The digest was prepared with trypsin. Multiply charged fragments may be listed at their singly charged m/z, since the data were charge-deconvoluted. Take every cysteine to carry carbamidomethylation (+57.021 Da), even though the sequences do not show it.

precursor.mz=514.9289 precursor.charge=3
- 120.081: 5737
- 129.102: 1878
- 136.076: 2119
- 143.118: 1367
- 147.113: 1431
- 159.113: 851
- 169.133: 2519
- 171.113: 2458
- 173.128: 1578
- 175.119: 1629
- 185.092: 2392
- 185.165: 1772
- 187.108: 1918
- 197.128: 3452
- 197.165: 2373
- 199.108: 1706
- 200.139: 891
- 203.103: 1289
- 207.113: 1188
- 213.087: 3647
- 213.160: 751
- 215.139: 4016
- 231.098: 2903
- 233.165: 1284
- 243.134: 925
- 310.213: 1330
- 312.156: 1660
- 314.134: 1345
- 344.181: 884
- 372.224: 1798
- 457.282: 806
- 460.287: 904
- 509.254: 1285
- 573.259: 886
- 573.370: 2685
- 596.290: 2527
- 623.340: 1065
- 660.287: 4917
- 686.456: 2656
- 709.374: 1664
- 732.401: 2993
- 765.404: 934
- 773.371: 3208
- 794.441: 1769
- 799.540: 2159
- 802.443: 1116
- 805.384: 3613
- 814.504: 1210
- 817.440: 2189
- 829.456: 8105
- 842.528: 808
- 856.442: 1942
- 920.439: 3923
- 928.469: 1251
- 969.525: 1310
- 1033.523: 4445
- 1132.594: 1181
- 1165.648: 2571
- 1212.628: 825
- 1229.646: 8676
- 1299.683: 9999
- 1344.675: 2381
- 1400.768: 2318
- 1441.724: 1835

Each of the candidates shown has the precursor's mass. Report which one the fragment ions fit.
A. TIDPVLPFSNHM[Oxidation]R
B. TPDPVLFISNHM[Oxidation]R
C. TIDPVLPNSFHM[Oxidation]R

Which one? B, TPDPVLFISNHM[Oxidation]R. Compare the matched b and y ions: 6 for A, 13 for B and 4 for C.

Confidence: confident
Ion assignments: F immonium 120.081 | a2 171.113 | y1 175.119 | b2 199.108 | PVL internal 310.213 | DPV internal 312.156 | b3 314.134 | PVLF internal 457.282 | precursor-NH3+++ 509.254 | y4 573.259 | y5-CH4SO 596.290 | b6 623.340 | y5 660.287 | y6-CH4SO 709.374 | y6 773.371 | y7-CH4SO 856.442 | y7 920.439 | y8-CH4SO 969.525 | y8 1033.523 | y9 1132.594 | y10-CH4SO 1165.648 | y10-NH3 1212.628 | y10 1229.646 | y11 1344.675 | y12 1441.724